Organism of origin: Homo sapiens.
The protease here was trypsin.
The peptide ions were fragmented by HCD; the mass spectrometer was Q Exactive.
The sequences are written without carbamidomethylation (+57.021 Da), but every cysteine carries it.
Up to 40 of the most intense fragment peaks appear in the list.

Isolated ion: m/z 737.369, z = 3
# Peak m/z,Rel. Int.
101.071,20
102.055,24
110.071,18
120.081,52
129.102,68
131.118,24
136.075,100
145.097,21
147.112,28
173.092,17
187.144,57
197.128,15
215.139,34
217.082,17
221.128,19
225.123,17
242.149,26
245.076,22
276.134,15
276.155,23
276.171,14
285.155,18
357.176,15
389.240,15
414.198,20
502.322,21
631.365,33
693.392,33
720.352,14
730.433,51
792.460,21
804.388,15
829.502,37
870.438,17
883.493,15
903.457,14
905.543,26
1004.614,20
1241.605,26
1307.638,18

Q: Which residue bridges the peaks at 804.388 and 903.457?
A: The residue matching the gap of 99.069 is valine (V), residue mass 99.068.

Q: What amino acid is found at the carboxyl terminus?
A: K = lysine.

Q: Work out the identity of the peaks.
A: 147.11 y_1+; 276.16 y_2+; 389.24 y_3+; 502.32 y_4+; 631.37 y_5+; 730.43 y_6+; 829.50 y_7+; 1307.64 y_11+; 173.09 b_2+; 804.39 b_8+; 903.46 b_9+; 129.10 y_1-H2O+; 145.10 a_2+; 102.06 E immonium

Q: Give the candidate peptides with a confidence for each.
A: {"ATM[+15.9949]DAGKLVSDEM[+15.9949]VVELIEK": 0.99}

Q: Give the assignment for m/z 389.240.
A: For m/z 389.240, the assignment is y_3+: the last 3 residues (IEK), charge 1+.